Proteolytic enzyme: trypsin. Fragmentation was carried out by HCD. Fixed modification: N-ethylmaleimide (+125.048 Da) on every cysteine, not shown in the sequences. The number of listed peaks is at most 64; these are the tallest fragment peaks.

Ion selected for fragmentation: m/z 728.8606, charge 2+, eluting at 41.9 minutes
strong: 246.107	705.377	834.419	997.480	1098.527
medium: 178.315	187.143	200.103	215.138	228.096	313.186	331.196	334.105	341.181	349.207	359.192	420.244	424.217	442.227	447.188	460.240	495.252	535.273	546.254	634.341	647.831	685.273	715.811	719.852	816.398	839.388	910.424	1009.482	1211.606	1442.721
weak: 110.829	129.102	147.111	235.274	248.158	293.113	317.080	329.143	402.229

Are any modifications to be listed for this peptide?
No.

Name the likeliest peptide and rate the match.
{"SGTLTYEAVDATTK": 0.99}

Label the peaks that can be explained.
129.10 = y1-H2O, 147.11 = y1, 187.14 = TL-CO internal, 215.14 = TL internal, 228.10 = b3-H2O, 246.11 = b3, 248.16 = y2, 293.11 = YE internal, 331.20 = y3-H2O, 341.18 = b4-H2O, 349.21 = y3, 359.19 = b4, 402.23 = y4-H2O, 420.24 = y4, 442.23 = b5-H2O, 460.24 = b5, 535.27 = y5, 634.34 = y6, 647.83 = y12-H2O++, 705.38 = y7, 719.85 = prec-H2O++, 816.40 = y8-H2O, 834.42 = y8, 997.48 = y9, 1098.53 = y10, 1211.61 = y11